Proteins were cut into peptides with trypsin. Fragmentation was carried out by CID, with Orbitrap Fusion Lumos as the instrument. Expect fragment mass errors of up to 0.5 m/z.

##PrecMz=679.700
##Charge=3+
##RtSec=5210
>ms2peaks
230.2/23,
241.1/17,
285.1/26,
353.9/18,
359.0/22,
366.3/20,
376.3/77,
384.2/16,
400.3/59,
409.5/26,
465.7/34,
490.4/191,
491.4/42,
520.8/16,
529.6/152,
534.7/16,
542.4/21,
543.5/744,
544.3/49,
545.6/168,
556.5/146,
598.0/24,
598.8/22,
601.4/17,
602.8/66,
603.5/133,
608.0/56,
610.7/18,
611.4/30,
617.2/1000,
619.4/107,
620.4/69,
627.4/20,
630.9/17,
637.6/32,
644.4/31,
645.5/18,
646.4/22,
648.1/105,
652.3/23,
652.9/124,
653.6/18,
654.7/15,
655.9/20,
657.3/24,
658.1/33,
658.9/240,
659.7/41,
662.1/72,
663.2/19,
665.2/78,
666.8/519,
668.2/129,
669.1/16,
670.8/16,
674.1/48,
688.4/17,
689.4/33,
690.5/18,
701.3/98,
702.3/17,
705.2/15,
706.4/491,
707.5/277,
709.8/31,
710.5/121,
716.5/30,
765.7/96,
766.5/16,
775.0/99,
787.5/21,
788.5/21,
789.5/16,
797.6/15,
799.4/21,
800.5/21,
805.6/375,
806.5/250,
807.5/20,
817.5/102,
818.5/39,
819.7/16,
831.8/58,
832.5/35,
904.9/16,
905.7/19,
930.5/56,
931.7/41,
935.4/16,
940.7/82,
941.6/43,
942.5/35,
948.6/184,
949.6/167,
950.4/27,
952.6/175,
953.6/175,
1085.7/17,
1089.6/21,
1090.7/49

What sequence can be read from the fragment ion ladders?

A neutral mass of 2036.078 Da follows from the precursor at m/z 679.700 with charge 3+.

Beginning at water plus a proton (19.018), read the y ions from the C-terminus:
y1 376.3: +357.3 = K(+229.16)
y2 490.4: +114.1 = N
y3 619.4: +129.0 = E
y4 706.4: +87.0 = S
y5 805.6: +99.2 = V
y6 952.6: +147.0 = F
y7 1089.6: +137.0 = H
MH+ minus the last y ion: 947.5 = an unresolved gap

b ions read from the N-terminal end; the starting point is a proton (1.007):
b? 716.5: +715.5 = a gap consistent with E + K(+229.16), after taking off the terminal +229.16
b? 817.5: +101.0 = T
b? 948.6: +131.1 = M

So far the sequence reads [gap 715.5]TMHFVSENK(tmt), with masses in place of the unread parts.

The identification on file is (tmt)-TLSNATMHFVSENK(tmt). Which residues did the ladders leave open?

715.5 = (tmt)-TLSNA (calculated 715.407)
The whole peptide comes to 2036.077 Da, against 2036.078 measured.

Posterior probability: 0.99
Assigned peaks: y1 376.3, y2 490.4, y3 619.4, y4 706.4, y5 805.6, y6 952.6, y7 1089.6, y7(2+) 545.6, b5 716.5, b6 817.5, b7 948.6, b8(2+) 543.5, b9(2+) 617.2, b10(2+) 666.8, y4-NH3 689.4, y5-H2O 787.5, b6-NH3 800.5, y2 13C 491.4, y4-NH3 13C 690.5, y4 13C 707.5, y5 13C 806.5, b6 13C 818.5